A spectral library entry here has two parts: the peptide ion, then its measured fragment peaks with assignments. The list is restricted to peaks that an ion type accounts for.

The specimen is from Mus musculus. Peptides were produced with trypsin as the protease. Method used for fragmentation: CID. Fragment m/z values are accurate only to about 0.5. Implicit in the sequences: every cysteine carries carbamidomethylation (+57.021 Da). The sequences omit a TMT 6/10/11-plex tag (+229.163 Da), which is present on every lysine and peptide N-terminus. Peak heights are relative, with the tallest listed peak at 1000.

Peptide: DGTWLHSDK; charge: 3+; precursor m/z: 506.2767
> [345.1,22] b1
> [349.3,104] y4-H2O^2
> [358.3,241] y4^2
> [376.2,51] y1
> [377.1,13] y1 13C
> [414.8,25] y5^2
> [470.4,426] b6^2
> [491.2,115] y2
> [492.3,23] y2 13C
> [500.4,1000] prec-H2O^3
> [513.7,67] b7^2
> [578.2,364] y3
> [579.2,90] y3 13C
> [689.2,86] b4
> [690.2,28] b4 13C
> [715.3,87] y4
> [716.3,17] y4 13C
> [802.2,281] b5
> [803.3,152] b5 13C
Confidence in the match: confident

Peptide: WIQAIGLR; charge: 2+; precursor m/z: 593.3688
> [175.1,45] y1
> [388.3,64] a1
> [416.3,228] b1
> [441.3,41] y4-NH3
> [529.2,242] b2 or y5
> [584.6,1000] prec-H2O^2
> [657.4,204] b3 or y6
> [728.4,147] b4
> [770.4,187] y7
> [841.3,115] b5
> [1011.5,58] b7
Confidence in the match: confident

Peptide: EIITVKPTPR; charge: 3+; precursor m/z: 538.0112
> [255.1,95] y2-NH3
> [272.1,35] y2
> [331.2,28] a1
> [359.1,95] b1
> [414.3,61] y5^2
> [452.2,33] y4-H2O
> [453.2,58] y4-NH3
> [463.8,40] y6^2
> [470.2,173] y4
> [471.2,18] y4 13C
> [472.3,89] b2
> [514.3,90] y7^2
> [532.0,542] prec-H2O^3
> [571.8,1000] b6^2
> [627.4,246] y9^2
> [670.9,304] b8^2
> [686.2,42] b4
Confidence in the match: confident